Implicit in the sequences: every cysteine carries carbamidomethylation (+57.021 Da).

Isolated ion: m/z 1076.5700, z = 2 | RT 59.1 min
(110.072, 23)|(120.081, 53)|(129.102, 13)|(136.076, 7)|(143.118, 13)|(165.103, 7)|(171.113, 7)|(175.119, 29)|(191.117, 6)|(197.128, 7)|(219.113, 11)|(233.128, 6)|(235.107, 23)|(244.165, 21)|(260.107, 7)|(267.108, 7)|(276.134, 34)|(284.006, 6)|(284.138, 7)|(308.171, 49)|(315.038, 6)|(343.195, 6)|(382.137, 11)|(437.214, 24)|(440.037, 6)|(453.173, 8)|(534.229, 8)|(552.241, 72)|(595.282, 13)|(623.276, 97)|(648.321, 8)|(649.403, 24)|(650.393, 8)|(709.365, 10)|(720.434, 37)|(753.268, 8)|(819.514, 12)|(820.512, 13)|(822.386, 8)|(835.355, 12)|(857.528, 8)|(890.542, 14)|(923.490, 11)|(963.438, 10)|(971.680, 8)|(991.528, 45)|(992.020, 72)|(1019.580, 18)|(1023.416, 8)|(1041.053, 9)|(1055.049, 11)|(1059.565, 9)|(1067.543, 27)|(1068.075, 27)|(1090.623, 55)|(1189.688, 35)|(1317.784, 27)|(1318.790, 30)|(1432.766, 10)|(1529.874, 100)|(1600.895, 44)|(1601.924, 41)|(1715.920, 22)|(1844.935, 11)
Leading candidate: AVHEDAPDKVAEAVATFLIR
Confidence: confident, 99%
Also possible: none
Theoretical neutral mass: 2151.1324 Da | Mass error: -3.2 ppm | Taxon: Homo sapiens | Measured neutral mass: 2151.125 Da
Identified fragments:
(110.072, 23) [Imm-H]|(120.081, 53) [Imm-F]|(129.102, 13) [none]|(136.076, 7) [none]|(143.118, 13) [a2]|(165.103, 7) [none]|(171.113, 7) [b2]|(175.119, 29) [y1]|(191.117, 6) [none]|(197.128, 7) [none]|(219.113, 11) [none]|(233.128, 6) [none]|(235.107, 23) [none]|(244.165, 21) [none]|(260.107, 7) [none]|(267.108, 7) [internal-HE]|(276.134, 34) [none]|(284.006, 6) [none]|(284.138, 7) [none]|(308.171, 49) [b3]|(315.038, 6) [none]|(343.195, 6) [internal-DKV]|(382.137, 11) [internal-HED]|(437.214, 24) [b4]|(440.037, 6) [none]|(453.173, 8) [internal-HEDA]|(534.229, 8) [b5-H2O]|(552.241, 72) [b5]|(595.282, 13) [a6]|(623.276, 97) [b6]|(648.321, 8) [none]|(649.403, 24) [y5]|(650.393, 8) [y12-H2O++]|(709.365, 10) [none]|(720.434, 37) [y6]|(753.268, 8) [none]|(819.514, 12) [y7]|(820.512, 13) [none]|(822.386, 8) [none]|(835.355, 12) [b8]|(857.528, 8) [none]|(890.542, 14) [y8]|(923.490, 11) [none]|(963.438, 10) [b9]|(971.680, 8) [none]|(991.528, 45) [y18++]|(992.020, 72) [none]|(1019.580, 18) [y9]|(1023.416, 8) [none]|(1041.053, 9) [y19++]|(1055.049, 11) [none]|(1059.565, 9) [none]|(1067.543, 27) [none]|(1068.075, 27) [precursor-NH3++]|(1090.623, 55) [y10]|(1189.688, 35) [y11]|(1317.784, 27) [y12]|(1318.790, 30) [y12 13C]|(1432.766, 10) [none]|(1529.874, 100) [y14]|(1600.895, 44) [y15]|(1601.924, 41) [none]|(1715.920, 22) [y16]|(1844.935, 11) [none]

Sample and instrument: Species of origin: Homo sapiens. Fragmentation = HCD.